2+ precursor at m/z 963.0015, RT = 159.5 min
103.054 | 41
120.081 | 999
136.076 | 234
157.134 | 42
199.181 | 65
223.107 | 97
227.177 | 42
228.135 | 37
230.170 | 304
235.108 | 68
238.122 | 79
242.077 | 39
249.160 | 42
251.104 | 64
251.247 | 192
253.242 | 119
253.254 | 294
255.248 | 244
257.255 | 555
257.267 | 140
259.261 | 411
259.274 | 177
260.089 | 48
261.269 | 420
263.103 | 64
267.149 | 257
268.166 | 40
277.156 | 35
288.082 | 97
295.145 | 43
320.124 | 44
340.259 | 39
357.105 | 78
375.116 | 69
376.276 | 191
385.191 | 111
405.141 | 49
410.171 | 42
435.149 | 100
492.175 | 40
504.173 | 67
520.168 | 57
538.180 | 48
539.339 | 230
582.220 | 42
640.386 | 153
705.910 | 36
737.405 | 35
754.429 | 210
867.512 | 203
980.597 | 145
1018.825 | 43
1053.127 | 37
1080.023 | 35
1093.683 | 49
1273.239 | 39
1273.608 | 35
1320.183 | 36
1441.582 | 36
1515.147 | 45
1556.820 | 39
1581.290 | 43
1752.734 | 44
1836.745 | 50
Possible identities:
1. FFDGDSYIILNTYK(+229.16)	99%
Error: +3.3 ppm | Matched intensity: 46% | Protein match: Actin-modulator (MGAL_10B082711, A0A8B6HGI4) | Location: 69-82 | Observed mass: 1923.988 Da | Order not fixed by the main ion series: G4-D5, S6-Y7
What each peak is: 376.28 -> y1, 539.34 -> y2, 640.39 -> y3, 754.43 -> y4, 867.51 -> y5, 980.60 -> y6, 1093.68 -> y7, 295.15 -> b2, 410.17 -> b3, 582.22 -> b5, 737.41 -> y4-NH3, 267.15 -> a2, 242.08 -> int GDS-H2O, 260.09 -> int GDS, 288.08 -> int DGD, 320.12 -> int FDG, 340.26 -> int IIL, 375.12 -> int DGDS, 435.15 -> int FDGD, 120.08 -> imm(F), 136.08 -> imm(Y), 230.17 -> cleaved tag

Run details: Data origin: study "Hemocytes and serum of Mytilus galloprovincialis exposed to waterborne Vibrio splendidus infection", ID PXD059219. The sample was sourced from Mytilus galloprovincialis. Sample details: run type: fraction series; material: hemocytes; tmt mix: 5 control and 5 Vibrio splendidus infected pools; fraction: high pH fraction 5. Digestion enzyme: trypsin. What were the spectra measured on? LTQ Orbitrap Elite.